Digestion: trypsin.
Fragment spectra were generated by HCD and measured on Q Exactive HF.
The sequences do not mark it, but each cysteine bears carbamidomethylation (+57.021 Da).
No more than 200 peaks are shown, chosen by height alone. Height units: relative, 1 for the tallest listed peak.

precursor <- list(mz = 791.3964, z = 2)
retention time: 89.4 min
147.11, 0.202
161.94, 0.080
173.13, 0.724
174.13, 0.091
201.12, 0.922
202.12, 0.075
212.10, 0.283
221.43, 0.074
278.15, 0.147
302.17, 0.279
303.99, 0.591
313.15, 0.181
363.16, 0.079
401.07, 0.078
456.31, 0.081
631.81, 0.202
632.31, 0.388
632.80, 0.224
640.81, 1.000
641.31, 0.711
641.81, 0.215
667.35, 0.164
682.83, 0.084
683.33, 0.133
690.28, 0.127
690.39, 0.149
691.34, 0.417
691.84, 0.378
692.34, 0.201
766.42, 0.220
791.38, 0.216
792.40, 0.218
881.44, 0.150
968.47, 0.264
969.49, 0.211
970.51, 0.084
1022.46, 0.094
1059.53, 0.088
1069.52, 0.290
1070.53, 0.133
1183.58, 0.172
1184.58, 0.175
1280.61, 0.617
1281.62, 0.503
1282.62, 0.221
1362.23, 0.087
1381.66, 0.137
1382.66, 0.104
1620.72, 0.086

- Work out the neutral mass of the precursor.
  1580.778 Da, which is the difference m/z − 1.00728 multiplied by 2.

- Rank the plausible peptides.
  SITPNTSDVFELMK, firm

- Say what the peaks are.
  y1 at 147.11, a2 at 173.13, a2 iso1 at 174.13, b2 at 201.12, b2 iso1 at 202.12, internal-PN at 212.10, y2 at 278.15, b3 at 302.17, internal-TPN at 313.15, y11-H2O(2+) at 631.81, y11-NH3(2+) at 632.31, y11(2+) at 640.81, y11(2+) iso1 at 641.31, y11(2+) iso2 at 641.81, y5 at 667.35, y12-NH3(2+) at 682.83, b7-H2O at 683.33, y12(2+) at 691.34, y12(2+) iso1 at 691.84, y12(2+) iso2 at 692.34, y6 at 766.42, y7 at 881.44, y8 at 968.47, y9 at 1069.52, y9 iso1 at 1070.53, y10 at 1183.58, y10 iso1 at 1184.58, y11 at 1280.61, y11 iso1 at 1281.62, y11 iso2 at 1282.62, y12 at 1381.66, y12 iso1 at 1382.66